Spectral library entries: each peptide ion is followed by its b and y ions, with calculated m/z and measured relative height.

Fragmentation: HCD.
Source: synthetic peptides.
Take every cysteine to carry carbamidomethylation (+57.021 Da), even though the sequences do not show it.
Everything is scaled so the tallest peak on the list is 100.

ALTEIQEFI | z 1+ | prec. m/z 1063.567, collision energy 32
132.1019	8 <y1+>
185.1284	49 <b2+>
279.1703	25 <y2+>
286.1761	52 <b3+>
415.2187	100 <b4+>
528.3028	26 <b5+>
536.2715	7 <y4+>
656.3614	8 <b6+>
785.4039	15 <b7+>

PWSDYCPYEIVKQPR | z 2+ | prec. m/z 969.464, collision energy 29
175.1190	5 <y1+>
272.1717	22 <y2+>
284.1393	34 <b2+>
371.1714	7 <b3+>
400.2303	12 <y3+>
486.1983	29 <b4+>
528.3253	12 <y4+>
565.3218	7 <y9++>
627.3937	15 <y5+>
645.3372	5 <y10++>
649.2617	10 <b5+>
726.8688	7 <y11++>
740.4777	12 <y6+>
809.2923	10 <b6+>
827.8983	17 <y13++>
869.5203	7 <y7+>
920.9380	15 <y14++>
1032.5836	5 <y8+>
1129.6365	100 <y9+>
1289.6671	41 <y10+>
1311.5350	5 <b10+>
1410.6035	2 <b11+>
1452.7303	20 <y11+>
1567.7573	12 <y12+>
1654.7894	34 <y13+>
1666.7570	2 <b13+>

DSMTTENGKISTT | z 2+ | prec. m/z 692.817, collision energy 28
120.0655	37 <y1+>
203.0663	41 <b2+>
221.1132	78 <y2+>
308.1452	18 <y3+>
334.1067	41 <b3+>
421.2293	9 <y4+>
425.2193	2 <y8++>
435.1544	71 <b4+>
475.7431	6 <y9++>
482.7057	5 <b9++>
526.2669	15 <y10++>
536.2021	7 <b5+>
539.2477	2 <b10++>
549.3243	14 <y5+>
591.7872	13 <y11++>
606.3457	51 <y6+>
633.2875	7 <b12++>
635.3032	2 <y12++>
665.2447	10 <b6+>
720.3887	77 <y7+>
779.2876	6 <b7+>
836.3091	10 <b8+>
849.4312	72 <y8+>
950.4789	100 <y9+>
964.4041	15 <b9+>
1051.5266	79 <y10+>
1077.4882	44 <b10+>
1164.5201	28 <b11+>
1182.5671	7 <y11+>
1265.5677	4 <b12+>

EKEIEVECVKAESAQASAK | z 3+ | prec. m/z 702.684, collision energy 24
147.1128	4 <y1+>
218.1499	3 <y2+>
258.1448	10 <b2+>
305.1819	2 <y3+>
376.2191	2 <y4+>
387.1874	18 <b3+>
495.7644	8 <y10++>
500.2715	8 <b4+>
504.2776	1 <y5+>
545.2986	4 <y11++>
575.3148	2 <y6+>
622.8132	2 <b10++>
625.3139	9 <y12++>
629.3141	4 <b5+>
658.3317	3 <b11++>
662.3468	8 <y7+>
689.8352	15 <y13++>
722.8530	3 <b12++>
728.3825	2 <b6+>
739.3694	29 <y14++>
791.3893	8 <y8+>
801.8876	2 <b14++>
803.8907	59 <y15++>
857.4251	2 <b7+>
860.4327	55 <y16++>
862.4265	18 <y9+>
865.9169	1 <b15++>
901.4355	1 <b16++>
924.9540	100 <y17++>
980.4700	2 <b18++>
990.5214	7 <y10+>
1017.4557	2 <b8+>
1116.5242	4 <b9+>
1244.6191	1 <b10+>

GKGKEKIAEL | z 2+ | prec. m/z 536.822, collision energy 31
132.1019	7 <y1+>
186.1237	46 <b2+>
261.1445	7 <y2+>
332.1816	6 <y3+>
371.2401	9 <b4+>
406.7531	11 <b8++>
444.2635	12 <y8++>
471.2744	100 <b9++>
500.2827	6 <b5+>
508.3109	9 <y9++>
573.3607	5 <y5+>
628.3777	8 <b6+>
702.4033	12 <y6+>
741.4617	16 <b7+>
812.4988	23 <b8+>
830.4982	6 <y7+>
887.5197	46 <y8+>
941.5414	8 <b9+>

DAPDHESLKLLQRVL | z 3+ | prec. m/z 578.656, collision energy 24
132.1019	6 <y1+>
187.0713	23 <b2+>
371.2527	6 <y6++>
497.2354	3 <b9++>
515.3300	16 <y4+>
553.7775	13 <b10++>
599.8795	6 <y10++>
610.3195	6 <b11++>
628.4141	19 <y5+>
668.4090	16 <y11++>
725.9225	13 <y12++>
741.4981	16 <y6+>
774.4489	100 <y13++>
865.3687	6 <b8+>

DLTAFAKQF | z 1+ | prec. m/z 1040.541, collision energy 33
166.0863	12 <y1+>
229.1183	39 <b2+>
294.1448	41 <y2+>
330.1660	69 <b3+>
401.2031	78 <b4+>
422.2398	100 <y3+>
493.2769	33 <y4+>
548.2715	57 <b5+>
619.3086	29 <b6+>
640.3453	16 <y5+>
711.3824	8 <y6+>
812.4301	6 <y7+>
875.4622	47 <b8+>

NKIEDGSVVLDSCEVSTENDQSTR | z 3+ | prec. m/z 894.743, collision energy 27
243.1452	10 <b2+>
356.2292	3 <b3+>
363.1987	13 <y3+>
471.7482	3 <b9++>
491.2572	13 <y4+>
568.7626	3 <y10++>
600.2988	10 <b5+>
606.2842	10 <y5+>
720.3271	37 <y6+>
773.8563	13 <b14++>
823.3905	7 <b15++>
843.4207	30 <b8+>
849.3697	30 <y7+>
942.4891	43 <b9+>
950.4174	40 <y8+>
1037.4495	100 <y9+>
1055.5731	13 <b10+>
1136.5178	27 <y10+>
1170.6001	13 <b11+>
1257.6321	3 <b12+>
1265.5604	13 <y11+>
1512.6230	3 <y13+>
1546.7053	10 <b14+>

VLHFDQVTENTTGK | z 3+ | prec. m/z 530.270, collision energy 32
147.1128	4 <y1+>
204.1343	14 <y2+>
213.1598	2 <b2+>
305.1819	20 <y3+>
306.6606	4 <b5++>
350.2187	23 <b3+>
370.6899	10 <b6++>
375.6851	7 <y7++>
406.2296	20 <y4+>
470.7480	5 <b8++>
497.2871	7 <b4+>
520.2725	39 <y5+>
612.3140	21 <b5+>
649.3151	46 <y6+>
688.8257	1 <y12++>
740.3726	81 <b6+>
745.3677	1 <y13++>
750.3629	100 <y7+>
839.4410	13 <b7+>
849.4312	8 <y8+>

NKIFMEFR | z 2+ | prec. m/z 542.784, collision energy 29
175.1190	7 <y1+>
243.1452	28 <b2+>
322.1874	19 <y2+>
356.2292	27 <b3+>
451.2299	5 <y3+>
485.7626	9 <y7++>
503.2976	3 <b4+>
582.2704	14 <y4+>
729.3389	100 <y5+>
842.4229	84 <y6+>

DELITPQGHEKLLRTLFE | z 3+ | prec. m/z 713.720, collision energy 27
148.0604	4 <y1+>
245.0768	53 <b2+>
295.1288	1 <y2+>
358.1609	39 <b3+>
471.2449	8 <b4+>
572.2926	5 <b5+>
665.3617	2 <y5+>
671.8775	2 <y11++>
735.9068	3 <y12++>
778.4457	2 <y6+>
784.4332	65 <y13++>
834.9570	100 <y14++>
891.4991	54 <y15++>
948.0411	22 <y16++>

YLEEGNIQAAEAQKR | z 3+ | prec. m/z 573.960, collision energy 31
175.1190	8 <y1+>
277.1547	31 <b2+>
303.2139	5 <y2+>
351.6983	2 <y6++>
387.2169	5 <y7++>
406.1973	6 <b3+>
431.2725	4 <y3+>
451.2462	6 <y8++>
502.3096	15 <y4+>
507.7882	9 <y9++>
564.8096	5 <y10++>
593.3204	36 <y11++>
631.3522	18 <y5+>
657.8417	36 <y12++>
702.3893	31 <y6+>
706.3043	5 <b6+>
722.3630	100 <y13++>
773.4265	54 <y7+>
778.9050	33 <y14++>
819.3883	1 <b7+>
901.4850	42 <y8+>
1014.5691	7 <y9+>
1185.6334	2 <y11+>